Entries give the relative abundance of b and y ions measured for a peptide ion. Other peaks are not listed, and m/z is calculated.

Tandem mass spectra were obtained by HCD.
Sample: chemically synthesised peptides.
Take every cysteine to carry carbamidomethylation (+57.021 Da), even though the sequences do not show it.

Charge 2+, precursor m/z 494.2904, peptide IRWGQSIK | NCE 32
147.113 100 <y1> | 728.384 99 <b6> | 841.468 44 <b7> | 641.352 32 <b5> | 718.388 19 <y6>
260.197 19 <y2> | 364.696 18 <b6(2+)> | 270.192 15 <b2> | 347.229 12 <y3> | 321.180 10 <b5(2+)>
513.293 7 <b4> | 437.748 6 <y7(2+)> | 532.309 5 <y5> | 874.489 2 <y7> | 456.272 2 <b3>
475.287 1 <y4> | 359.698 1 <y6(2+)>

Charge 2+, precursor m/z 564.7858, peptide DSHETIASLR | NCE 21
463.756 100 <y8(2+)> | 507.272 46 <y9(2+)> | 660.404 28 <y6> | 789.446 23 <y7> | 469.168 20 <b4>
340.125 15 <b3> | 446.272 13 <y4> | 559.356 11 <y5> | 570.215 9 <b5> | 375.235 6 <y3>
683.299 5 <b6> | 754.337 5 <b7> | 175.119 3 <y1> | 841.369 1 <b8> | 926.505 1 <y8>
288.203 1 <y2> | 954.453 1 <b9> | 203.066 1 <b2>

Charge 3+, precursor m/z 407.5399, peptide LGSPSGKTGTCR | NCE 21
554.264 100 <y11(2+)> | 482.237 67 <y9(2+)> | 525.753 42 <y10(2+)> | 171.113 14 <b2> | 258.145 12 <b3>
433.711 9 <y8(2+)> | 594.266 6 <y5> | 493.219 4 <y4> | 390.195 2 <y7(2+)> | 779.383 2 <y7>
297.637 1 <y5(2+)> | 436.197 1 <y3> | 866.415 1 <y8> | 335.150 1 <y2> | 314.177 1 <b7(2+)>

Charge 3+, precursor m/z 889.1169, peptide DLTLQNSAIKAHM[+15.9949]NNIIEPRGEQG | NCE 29
330.166 100 <b3> | 643.316 92 <y6> | 885.442 65 <y8> | 229.118 63 <b2> | 1048.021 62 <y19(2+)>
1112.050 50 <y20(2+)> | 1112.569 50 <y10> | 772.358 35 <y7> | 991.000 27 <y18(2+)> | 1168.592 23 <y21(2+)>
855.423 21 <y15(2+)> | 998.527 21 <y9> | 947.484 20 <y17(2+)> | 947.496 20 <b17(2+)> | 911.965 15 <y16(2+)>
1219.116 13 <y22(2+)> | 1226.612 10 <y11> | 443.250 9 <b4> | 777.391 7 <b14(2+)>

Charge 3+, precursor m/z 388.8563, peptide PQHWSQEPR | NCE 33
272.172 100 <y2> | 363.178 43 <b3> | 616.305 39 <y5> | 529.273 27 <y4> | 175.119 21 <y1>
802.384 16 <y6> | 401.214 14 <y3> | 226.119 12 <b2> | 275.132 11 <b4(2+)> | 318.648 4 <b5(2+)>
182.092 4 <b3(2+)> | 470.225 4 <y7(2+)> | 636.289 3 <b5> | 549.257 3 <b4> | 136.589 2 <y2(2+)>
382.677 2 <b6(2+)> | 764.347 1 <b6> | 447.199 1 <b7(2+)>

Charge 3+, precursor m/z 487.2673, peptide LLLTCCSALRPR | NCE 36
617.313 100 <y10(2+)> | 560.771 67 <y9(2+)> | 175.119 52 <y1> | 510.247 36 <y8(2+)> | 272.172 31 <y2>
227.175 28 <b2> | 673.855 24 <y11(2+)> | 430.232 16 <y7(2+)> | 859.457 6 <y7> | 428.273 5 <y3>
541.357 5 <y4> | 271.182 4 <y4(2+)>

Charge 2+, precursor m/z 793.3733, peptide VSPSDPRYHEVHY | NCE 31
550.767 100 <y8(2+)> | 319.140 82 <y2> | 700.323 53 <y11(2+)> | 1100.527 40 <y8> | 1267.607 27 <b11>
1168.538 24 <b10> | 702.836 24 <b12(2+)> | 743.839 20 <y12(2+)> | 418.208 14 <y3> | 584.773 11 <b10(2+)>
634.307 8 <b11(2+)> | 187.108 8 <b2> | 486.219 6 <b5> | 1399.639 6 <y11> | 1039.496 4 <b9>
547.251 4 <y4> | 739.373 2 <b7> | 847.373 2 <y6> | 902.437 2 <b8> | 182.081 1 <y1>
1302.586 1 <y10> | 520.251 1 <b9(2+)> | 451.722 1 <b8(2+)> | 1215.554 1 <y9> | 608.281 1 <y9(2+)>
1003.474 1 <y7>

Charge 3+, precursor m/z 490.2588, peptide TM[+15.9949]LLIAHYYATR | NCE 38
673.330 100 <y5> | 510.267 67 <y4> | 881.426 63 <y7> | 405.698 42 <y6(2+)> | 810.389 40 <y6>
249.090 28 <b2> | 175.119 26 <y1> | 994.510 26 <y8> | 441.217 21 <y7(2+)> | 347.204 20 <y3>
554.301 15 <y9(2+)> | 362.174 12 <b3> | 497.759 12 <y8(2+)> | 1107.595 6 <y9> | 276.167 6 <y2>
610.843 2 <y10(2+)> | 475.258 1 <b4> | 398.723 1 <b7(2+)>